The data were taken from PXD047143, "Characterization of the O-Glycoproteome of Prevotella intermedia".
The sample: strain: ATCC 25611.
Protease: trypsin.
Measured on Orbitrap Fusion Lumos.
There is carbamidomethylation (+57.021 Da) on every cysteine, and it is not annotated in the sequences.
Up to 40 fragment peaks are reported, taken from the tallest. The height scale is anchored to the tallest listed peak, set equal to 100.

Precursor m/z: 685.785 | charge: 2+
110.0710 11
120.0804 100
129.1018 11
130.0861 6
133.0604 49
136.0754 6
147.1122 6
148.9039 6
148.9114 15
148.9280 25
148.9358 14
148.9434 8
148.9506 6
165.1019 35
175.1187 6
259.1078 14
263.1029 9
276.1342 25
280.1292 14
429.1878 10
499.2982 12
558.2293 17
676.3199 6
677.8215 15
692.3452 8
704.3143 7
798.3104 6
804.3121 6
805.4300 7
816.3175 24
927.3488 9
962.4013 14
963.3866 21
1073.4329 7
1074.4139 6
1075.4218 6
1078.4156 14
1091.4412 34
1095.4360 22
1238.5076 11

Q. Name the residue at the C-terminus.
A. It is asparagine (N).

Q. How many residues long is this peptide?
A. It has 11 residues.

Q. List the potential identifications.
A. FQSGFHEEEFN
Conf.: 0.99

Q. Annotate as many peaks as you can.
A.
  133.06 y1
  280.13 y2
  804.31 y6
  1095.44 y9
  276.13 b2
  704.31 b6
  962.40 b8
  1091.44 b9
  1238.51 b10
  263.10 y2-NH3
  1078.42 y9-NH3
  259.11 b2-NH3
  1073.43 b9-H2O
  1074.41 b9-NH3
  676.32 a6
  429.19 SGFH internal
  110.07 imm. H
  120.08 imm. F
  1075.42 b9-NH3 13C

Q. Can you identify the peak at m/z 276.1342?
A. Ion b2 is the peak at m/z 276.1342: the first 2 residues (FQ), charge 1+.

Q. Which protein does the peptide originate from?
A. Cell division protein FtsI (CTI16_00800, A0A1P8JI14), residues 160 to 170 (not unique: other genes encoding it, 1).

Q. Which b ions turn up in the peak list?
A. b2, b6, b8, b9 and b10.